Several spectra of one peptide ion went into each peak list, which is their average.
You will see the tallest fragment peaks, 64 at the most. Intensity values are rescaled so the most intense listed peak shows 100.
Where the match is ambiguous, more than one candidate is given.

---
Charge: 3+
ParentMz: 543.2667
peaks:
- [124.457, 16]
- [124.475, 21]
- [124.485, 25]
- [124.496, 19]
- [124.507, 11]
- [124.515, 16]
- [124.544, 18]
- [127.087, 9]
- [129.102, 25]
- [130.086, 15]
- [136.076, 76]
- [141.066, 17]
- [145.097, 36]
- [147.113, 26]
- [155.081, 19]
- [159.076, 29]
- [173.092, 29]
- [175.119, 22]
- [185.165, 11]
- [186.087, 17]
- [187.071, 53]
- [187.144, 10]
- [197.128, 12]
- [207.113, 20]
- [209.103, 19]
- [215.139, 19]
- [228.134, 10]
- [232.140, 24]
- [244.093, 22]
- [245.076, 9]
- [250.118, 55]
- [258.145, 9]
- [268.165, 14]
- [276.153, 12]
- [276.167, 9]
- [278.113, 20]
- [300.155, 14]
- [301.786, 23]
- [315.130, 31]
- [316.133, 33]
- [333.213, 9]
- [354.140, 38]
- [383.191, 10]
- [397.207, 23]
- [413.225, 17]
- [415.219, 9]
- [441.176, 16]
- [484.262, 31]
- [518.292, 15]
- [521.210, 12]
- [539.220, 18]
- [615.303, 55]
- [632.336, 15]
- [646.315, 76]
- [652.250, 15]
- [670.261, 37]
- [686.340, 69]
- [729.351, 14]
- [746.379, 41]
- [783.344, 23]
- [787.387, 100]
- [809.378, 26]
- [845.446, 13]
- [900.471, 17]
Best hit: AHNDTMLVNNGQSVK 99%
Calculated monoisotopic mass: 1626.7784 Da
Matched intensity: 22%
Source protein: Uncharacterized lipoprotein YgeR (ygeR, Q46798)
Location: 193-207
Assigned peaks:
- 147.113: y(1)
- 333.213: y(3)
- 518.292: y(5)
- 632.336: y(6)
- 746.379: y(7)
- 845.446: y(8)
- 209.103: b(2)
- 539.220: b(5)
- 670.261: b(6)
- 783.344: b(7)
- 129.102: y(1)-H2O
- 130.086: y(1)-NH3
- 615.303: y(6)-NH3
- 729.351: y(7)-NH3
- 521.210: b(5)-H2O
- 652.250: b(6)-H2O

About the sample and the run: In terms of species, the sample is from Escherichia coli. Peptides were fragmented with HCD.